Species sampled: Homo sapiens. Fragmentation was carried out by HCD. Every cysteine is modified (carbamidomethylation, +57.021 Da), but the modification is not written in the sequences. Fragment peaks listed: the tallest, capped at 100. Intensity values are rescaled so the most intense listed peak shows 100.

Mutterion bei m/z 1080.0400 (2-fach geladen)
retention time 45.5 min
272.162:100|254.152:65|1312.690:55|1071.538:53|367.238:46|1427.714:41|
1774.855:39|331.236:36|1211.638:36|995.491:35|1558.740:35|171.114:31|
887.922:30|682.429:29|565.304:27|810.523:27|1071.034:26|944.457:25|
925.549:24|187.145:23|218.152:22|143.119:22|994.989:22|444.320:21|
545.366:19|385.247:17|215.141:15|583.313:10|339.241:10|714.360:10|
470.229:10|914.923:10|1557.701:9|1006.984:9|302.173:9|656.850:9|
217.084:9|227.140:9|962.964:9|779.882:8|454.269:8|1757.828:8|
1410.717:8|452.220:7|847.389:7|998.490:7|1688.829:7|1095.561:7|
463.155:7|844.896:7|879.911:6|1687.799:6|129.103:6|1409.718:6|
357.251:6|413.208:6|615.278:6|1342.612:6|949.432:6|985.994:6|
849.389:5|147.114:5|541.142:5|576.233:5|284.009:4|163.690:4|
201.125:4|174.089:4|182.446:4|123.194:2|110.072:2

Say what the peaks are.
147.114 -> y1 | 218.152 -> y2 | 331.236 -> y3 | 444.320 -> y4 | 545.366 -> y5 | 682.429 -> y6 | 810.523 -> y7 | 925.549 -> y8 | 1211.638 -> y11 | 1312.690 -> y12 | 656.850 -> y12^2 | 1427.714 -> y13 | 714.360 -> y13^2 | 1558.740 -> y14 | 779.882 -> y14^2 | 1687.799 -> y15 | 1774.855 -> y16 | 887.922 -> y16^2 | 944.457 -> y17^2 | 994.989 -> y18^2 | 171.114 -> b2 | 272.162 -> b3 | 385.247 -> b4 | 847.389 -> b8 | 914.923 -> b17^2 | 1006.984 -> b19^2 | 129.103 -> y1-H2O | 201.125 -> y2-NH3 | 1409.718 -> y13-H2O | 1757.828 -> y16-NH3 | 985.994 -> y18-H2O^2 | 254.152 -> b3-H2O | 367.238 -> b4-H2O | 454.269 -> b5-H2O | 583.313 -> b6-H2O | 849.389 -> b16-H2O^2 | 962.964 -> b18-NH3^2 | 143.119 -> a2 | 357.251 -> a4 | 1071.034 -> parent-H2O^2 | 1071.538 -> parent-NH3^2 | 187.145 -> internal TI-CO | 215.141 -> internal TI | 217.084 -> internal SE | 302.173 -> internal TIS | 463.155 -> internal SEMD | 110.072 -> immonium H | 995.491 -> y18^2 isotope | 1410.717 -> y13-H2O isotope

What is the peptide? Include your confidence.
AVTISEMDTGNDDKHTLLAK
Chance of being right: 99%

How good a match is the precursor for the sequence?
Compared with the calculated m/z (1080.0361), the error amounts to +3.6 ppm.